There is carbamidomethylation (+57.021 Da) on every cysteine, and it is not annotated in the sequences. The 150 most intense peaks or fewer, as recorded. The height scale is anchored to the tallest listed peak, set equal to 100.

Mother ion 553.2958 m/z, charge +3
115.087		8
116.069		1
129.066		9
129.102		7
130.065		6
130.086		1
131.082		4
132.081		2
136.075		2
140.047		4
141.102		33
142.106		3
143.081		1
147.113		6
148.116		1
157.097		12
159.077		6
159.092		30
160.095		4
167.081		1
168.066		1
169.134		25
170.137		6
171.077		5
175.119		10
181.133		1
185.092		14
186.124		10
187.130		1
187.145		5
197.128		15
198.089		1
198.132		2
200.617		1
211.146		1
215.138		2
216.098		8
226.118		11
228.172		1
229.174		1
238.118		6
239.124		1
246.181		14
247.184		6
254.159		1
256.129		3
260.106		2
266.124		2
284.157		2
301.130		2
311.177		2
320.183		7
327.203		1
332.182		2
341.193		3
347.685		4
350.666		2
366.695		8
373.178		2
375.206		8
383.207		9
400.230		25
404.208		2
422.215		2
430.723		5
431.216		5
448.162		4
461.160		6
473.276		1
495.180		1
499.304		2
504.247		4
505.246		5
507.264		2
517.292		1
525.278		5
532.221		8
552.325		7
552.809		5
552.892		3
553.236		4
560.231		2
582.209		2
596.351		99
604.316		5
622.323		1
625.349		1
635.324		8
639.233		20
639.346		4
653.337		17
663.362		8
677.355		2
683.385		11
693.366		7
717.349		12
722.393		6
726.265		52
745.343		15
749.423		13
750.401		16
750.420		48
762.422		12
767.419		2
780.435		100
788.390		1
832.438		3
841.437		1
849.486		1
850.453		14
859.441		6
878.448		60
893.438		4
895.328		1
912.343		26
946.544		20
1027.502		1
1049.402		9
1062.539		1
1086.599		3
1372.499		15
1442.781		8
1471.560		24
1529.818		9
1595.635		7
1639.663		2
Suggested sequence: GASPRPSPQPSPVPQR
Posterior probability: 0.99
Formula: C71H116N24O22
Monoisotopic mass: 1656.8696 Da
Error: -2.4 ppm
Explained intensity: 39%
Backbone bonds with an ion: 9 of 15
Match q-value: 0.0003
Protein: UspA domain-containing protein (NEMVEDRAFT_v1g242153, A7S1A8)
Residues: 154-169
Order not fixed by the main ion series: G1-A2, P4-S7, P8-Q9, P14-Q15
Peak annotations: y1 175.119, y3 400.230, y3^2 200.617, y4 499.304, y5 596.351, y6 683.385, y7 780.435, y13 1442.781, y14 1529.818, b2 129.066, b3 216.098, b7 653.337, b9 878.448, b11 1062.539, y3-NH3 383.207, y7-H2O 762.422, b3-H2O 198.089, b7-H2O 635.324, b8-H2O^2 366.695, b9-H2O^2 430.723, b9-NH3^2 431.216, a9 850.453, internal ASP-H2O 238.118, internal ASP 256.129, internal SPR 341.193, internal PRPSPQ 663.362, internal ASP-H2O M+1 239.124

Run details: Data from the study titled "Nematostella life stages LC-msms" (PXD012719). Species sampled: Nematostella vectensis. The peptides result from digestion with trypsin. Which instrument? Q Exactive. Peaks come from MaxQuant's processed lists, in which most multiply charged fragments are given as 1+.